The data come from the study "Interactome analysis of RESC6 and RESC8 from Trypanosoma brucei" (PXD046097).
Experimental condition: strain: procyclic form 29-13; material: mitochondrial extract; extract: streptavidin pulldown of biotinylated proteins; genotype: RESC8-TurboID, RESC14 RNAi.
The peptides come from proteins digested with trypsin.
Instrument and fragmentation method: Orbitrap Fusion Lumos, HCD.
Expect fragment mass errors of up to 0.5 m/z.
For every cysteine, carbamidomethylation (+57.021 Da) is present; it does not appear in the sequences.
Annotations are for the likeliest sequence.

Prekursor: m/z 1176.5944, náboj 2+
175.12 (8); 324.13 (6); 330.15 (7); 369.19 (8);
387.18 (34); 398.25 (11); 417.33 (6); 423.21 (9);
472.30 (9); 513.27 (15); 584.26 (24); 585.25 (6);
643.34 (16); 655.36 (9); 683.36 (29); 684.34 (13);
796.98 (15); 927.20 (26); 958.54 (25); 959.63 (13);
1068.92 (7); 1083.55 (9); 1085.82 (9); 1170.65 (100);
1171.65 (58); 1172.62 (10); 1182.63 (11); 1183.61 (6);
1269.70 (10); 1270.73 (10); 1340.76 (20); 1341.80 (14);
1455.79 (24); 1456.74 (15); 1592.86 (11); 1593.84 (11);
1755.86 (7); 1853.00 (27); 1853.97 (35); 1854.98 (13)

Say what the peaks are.
y1 = 175.12, y3 = 417.33, y5 = 643.34, y8 = 958.54, y10 = 1170.65, y11 = 1269.70, y12 = 1340.76, y13 = 1455.79, y14 = 1592.86, y14^2 = 796.98, y15 = 1755.86, y16 = 1853.00, y16^2 = 927.20, y19^2 = 1068.92, b3 = 330.15, b4 = 387.18, b10 = 1083.55, b11 = 1182.63, b4-18 = 369.19, a5 = 472.30, y8+i = 959.63, y10+i = 1171.65, b11+i = 1183.61, y11+i = 1270.73, y12+i = 1341.80, y13+i = 1456.74, y14+i = 1593.84, y16+i = 1853.97

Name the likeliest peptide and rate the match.
TDLGIPYHDAVPDLTTPELER
Probability correct: 0.99